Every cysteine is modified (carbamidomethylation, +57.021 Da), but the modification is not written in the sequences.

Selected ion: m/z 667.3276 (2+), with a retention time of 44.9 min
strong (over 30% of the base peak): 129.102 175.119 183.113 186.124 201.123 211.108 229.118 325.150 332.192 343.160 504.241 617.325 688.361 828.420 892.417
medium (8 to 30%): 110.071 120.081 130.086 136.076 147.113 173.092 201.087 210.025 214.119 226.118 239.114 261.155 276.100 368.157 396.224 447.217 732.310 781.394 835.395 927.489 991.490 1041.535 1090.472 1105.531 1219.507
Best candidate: EVNVGM(+15.99)ALGDANK
Estimated probability: 99%
Could also be: n/a
PTMs: oxidation on M6 | Formula: C54H92N16O21S | Matched intensity: 74% | Bond coverage: 11 of 12 | Organism: Homo sapiens | Measured neutral mass: 1332.641 Da | Residues whose order the peaks leave open: E1-V2
Fragment ions:
y1: 147.113
y2: 261.155
y3: 332.192
y4: 447.217
y5: 504.241
y6: 617.325
y7: 688.361
y8: 835.395
y9: 892.417
y10: 991.490
y11: 1105.531
b2: 229.118
b3: 343.160
y1-H2O: 129.102
y1-NH3: 130.086
y9-CH4SO: 828.420
y10-CH4SO: 927.489
y11-CH4SO: 1041.535
b2-H2O: 211.108
b3-H2O: 325.150
a2: 201.123
int(VN-CO): 186.124
int(VN): 214.119
int(GM(+15.99)A): 276.100

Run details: organism=Homo sapiens. Conditions of this sample: clinical group: histologically normal; time: adult; material: urinary bladder; extract: SDS-PAGE gel protein fractionation; method: gel fractionation, LTQ Orbitrap Elite; fraction: 11. Fragment ions were generated by HCD.